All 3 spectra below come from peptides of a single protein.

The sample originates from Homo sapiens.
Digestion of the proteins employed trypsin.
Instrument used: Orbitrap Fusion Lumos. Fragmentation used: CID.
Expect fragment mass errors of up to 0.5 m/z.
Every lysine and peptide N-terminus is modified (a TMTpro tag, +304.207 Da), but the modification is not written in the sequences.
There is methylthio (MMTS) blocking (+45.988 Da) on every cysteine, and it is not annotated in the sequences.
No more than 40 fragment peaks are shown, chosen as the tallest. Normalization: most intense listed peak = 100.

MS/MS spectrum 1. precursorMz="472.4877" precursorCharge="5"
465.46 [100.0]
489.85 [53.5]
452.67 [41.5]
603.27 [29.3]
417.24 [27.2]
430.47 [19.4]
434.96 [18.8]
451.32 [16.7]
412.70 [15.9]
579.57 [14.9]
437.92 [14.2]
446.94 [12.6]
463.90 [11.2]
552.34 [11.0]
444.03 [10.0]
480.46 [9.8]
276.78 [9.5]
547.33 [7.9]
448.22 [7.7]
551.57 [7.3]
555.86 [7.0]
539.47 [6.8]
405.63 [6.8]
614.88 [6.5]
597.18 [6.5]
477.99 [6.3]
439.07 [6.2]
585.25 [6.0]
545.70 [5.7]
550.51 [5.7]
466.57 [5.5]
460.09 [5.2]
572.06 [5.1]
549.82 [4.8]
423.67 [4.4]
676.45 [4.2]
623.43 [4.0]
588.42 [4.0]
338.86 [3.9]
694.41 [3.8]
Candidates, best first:
- VIAHGKDHPTAATK (0.99)
Ions assigned: y2^2 = 276.78, b7^3 = 444.03, y6^2 = 446.94, y1 = 451.32, b8^3 = 489.85, y2 = 552.34, b11^3 = 579.57, b3 = 588.42, b12^3 = 603.27, y3 = 623.43, y4-H2O = 676.45, y4 = 694.41

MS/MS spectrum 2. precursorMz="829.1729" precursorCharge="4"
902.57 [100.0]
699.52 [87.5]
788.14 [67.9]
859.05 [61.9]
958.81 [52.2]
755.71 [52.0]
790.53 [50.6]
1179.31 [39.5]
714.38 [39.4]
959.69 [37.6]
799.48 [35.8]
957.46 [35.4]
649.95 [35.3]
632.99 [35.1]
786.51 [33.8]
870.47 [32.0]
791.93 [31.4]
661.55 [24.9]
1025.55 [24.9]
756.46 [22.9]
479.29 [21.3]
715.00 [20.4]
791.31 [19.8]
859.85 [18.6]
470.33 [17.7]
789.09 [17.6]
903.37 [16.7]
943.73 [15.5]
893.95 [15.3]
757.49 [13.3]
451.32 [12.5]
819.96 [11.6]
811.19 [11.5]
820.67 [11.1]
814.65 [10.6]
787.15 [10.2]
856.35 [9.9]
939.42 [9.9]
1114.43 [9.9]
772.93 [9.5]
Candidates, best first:
- HGEEVTPEDVLSAAM[Oxidation]YPDVFAHFK (0.99)
Ions assigned: y1 = 451.32, b6^2 = 479.29, y8^2 = 632.99, b9^2 = 649.95, b10^2 = 699.52, y9^2 = 714.38, y18^3 = 786.51, y10^2 = 788.14, b12-H2O^2 = 790.53, b12^2 = 799.48, b5 = 856.35, y12^2 = 859.05, b14^2 = 870.47, y13^2 = 902.57, b6-H2O or y22^3 = 939.42, b6 = 957.46, b16^2 = 1025.55, y18^2 = 1179.31

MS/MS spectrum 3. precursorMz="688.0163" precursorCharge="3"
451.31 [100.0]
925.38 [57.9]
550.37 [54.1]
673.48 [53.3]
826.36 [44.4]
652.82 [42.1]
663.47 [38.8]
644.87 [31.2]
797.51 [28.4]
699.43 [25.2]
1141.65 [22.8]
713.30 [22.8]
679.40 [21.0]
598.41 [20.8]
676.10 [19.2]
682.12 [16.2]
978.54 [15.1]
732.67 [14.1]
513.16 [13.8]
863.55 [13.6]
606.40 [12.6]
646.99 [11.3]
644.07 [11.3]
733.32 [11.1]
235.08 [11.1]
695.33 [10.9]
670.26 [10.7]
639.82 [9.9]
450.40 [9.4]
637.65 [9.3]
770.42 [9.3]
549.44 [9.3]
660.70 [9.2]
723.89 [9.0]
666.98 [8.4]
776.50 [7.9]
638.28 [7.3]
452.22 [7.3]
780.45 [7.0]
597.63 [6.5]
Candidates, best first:
- GLYAAFDCTATM[Oxidation]K (0.99)
Ions assigned: y1 = 451.31, y1+i = 452.22, y2 = 598.41, b9^2 = 646.99, b10-H2O^2 = 673.48, y3 = 699.43, y10^2 = 713.30, b11-H2O^2 = 723.89, b11^2 = 732.67, y4 = 770.42, b5 = 780.45, b12-H2O^2 = 797.51

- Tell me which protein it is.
  Pyruvate carboxylase, mitochondrial (PC, P11498).

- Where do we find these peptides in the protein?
  VIAHGKDHPTAATK (429-442), GLYAAFDCTATMK (843-855), HGEEVTPEDVLSAAMYPDVFAHFK (998-1021).

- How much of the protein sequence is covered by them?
  The sequence coverage is 51 of 1178 residues, equal to 4%.